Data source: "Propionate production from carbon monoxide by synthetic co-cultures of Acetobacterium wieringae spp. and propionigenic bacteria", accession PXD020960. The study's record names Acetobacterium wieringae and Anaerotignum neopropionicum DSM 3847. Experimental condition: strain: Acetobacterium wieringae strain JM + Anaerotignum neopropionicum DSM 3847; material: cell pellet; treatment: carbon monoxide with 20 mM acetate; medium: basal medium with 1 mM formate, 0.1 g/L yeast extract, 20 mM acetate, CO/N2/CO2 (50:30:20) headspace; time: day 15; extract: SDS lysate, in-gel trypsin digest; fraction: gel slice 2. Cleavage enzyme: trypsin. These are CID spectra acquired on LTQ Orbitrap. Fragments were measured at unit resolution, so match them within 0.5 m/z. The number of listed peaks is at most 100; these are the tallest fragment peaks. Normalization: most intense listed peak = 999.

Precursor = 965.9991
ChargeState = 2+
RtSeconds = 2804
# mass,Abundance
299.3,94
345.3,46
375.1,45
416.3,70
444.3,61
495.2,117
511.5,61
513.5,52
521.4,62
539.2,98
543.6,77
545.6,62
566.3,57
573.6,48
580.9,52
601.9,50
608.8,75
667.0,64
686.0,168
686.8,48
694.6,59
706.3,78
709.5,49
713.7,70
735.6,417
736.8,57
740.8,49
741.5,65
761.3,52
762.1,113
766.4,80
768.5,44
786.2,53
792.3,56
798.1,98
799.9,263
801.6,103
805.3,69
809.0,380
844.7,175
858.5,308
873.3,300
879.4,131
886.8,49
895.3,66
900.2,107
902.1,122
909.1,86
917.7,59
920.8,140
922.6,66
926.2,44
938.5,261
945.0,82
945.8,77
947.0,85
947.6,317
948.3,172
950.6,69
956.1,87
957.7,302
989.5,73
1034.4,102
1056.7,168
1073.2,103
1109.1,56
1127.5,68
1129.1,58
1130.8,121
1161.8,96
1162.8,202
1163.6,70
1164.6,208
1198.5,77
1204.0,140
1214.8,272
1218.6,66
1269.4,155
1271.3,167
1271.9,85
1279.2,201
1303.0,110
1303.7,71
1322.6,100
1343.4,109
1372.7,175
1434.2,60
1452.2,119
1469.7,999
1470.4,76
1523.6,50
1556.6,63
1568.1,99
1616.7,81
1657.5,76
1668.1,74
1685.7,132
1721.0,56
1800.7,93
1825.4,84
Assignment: GAGEFPTGSAVVGDIIDVAR 0.99
Elemental formula: C84H135N23O29
Calculated mass: 1929.9796 Da
Protein: Homoserine dehydrogenase (hom, A0A136WF35)
Position in protein: 301-320
Species: Anaerotignum neopropionicum
Precursor neutral mass: 1929.984 Da
Fragment matches:
345.3  y3
444.3  b5-H2O
735.6  y15^2+
786.2  b9-H2O
799.9  y16-H2O^2+
801.6  y7
809.0  y16^2+
858.5  y8
873.3  y17^2+
902.1  y18^2+
1056.7  y10
1127.5  y11
1214.8  y12
1372.7  y14
1469.7  y15
1616.7  y16
1685.7  b18